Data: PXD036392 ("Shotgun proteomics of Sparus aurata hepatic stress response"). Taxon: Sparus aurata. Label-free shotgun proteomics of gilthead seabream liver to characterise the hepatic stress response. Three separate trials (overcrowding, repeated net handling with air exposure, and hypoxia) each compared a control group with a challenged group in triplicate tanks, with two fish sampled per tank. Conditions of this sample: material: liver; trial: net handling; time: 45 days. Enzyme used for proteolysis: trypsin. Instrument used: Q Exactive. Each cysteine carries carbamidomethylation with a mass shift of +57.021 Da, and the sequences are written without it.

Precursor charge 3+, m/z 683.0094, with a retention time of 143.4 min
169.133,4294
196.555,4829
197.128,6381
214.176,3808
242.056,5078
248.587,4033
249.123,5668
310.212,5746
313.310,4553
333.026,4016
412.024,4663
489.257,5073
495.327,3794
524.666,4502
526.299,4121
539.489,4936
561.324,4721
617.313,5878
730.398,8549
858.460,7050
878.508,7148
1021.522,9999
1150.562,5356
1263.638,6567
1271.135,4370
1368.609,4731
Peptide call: DTEEIPVLEYQLQQWR
ID confidence: 90%
Modified residues: none | Elemental formula: C92H139N23O30 | Error: +0.3 ppm | Bond coverage: 7 of 15 | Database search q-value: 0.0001 | Order not shown by the fragments: D1-V7, Q14-R16
Assigned peaks: int(IPV) 310.212; y3+ 489.257; y4+ 617.313; y5+ 730.398; y6+ 858.460; y7+ 1021.522; y8+ 1150.562; y9+ 1263.638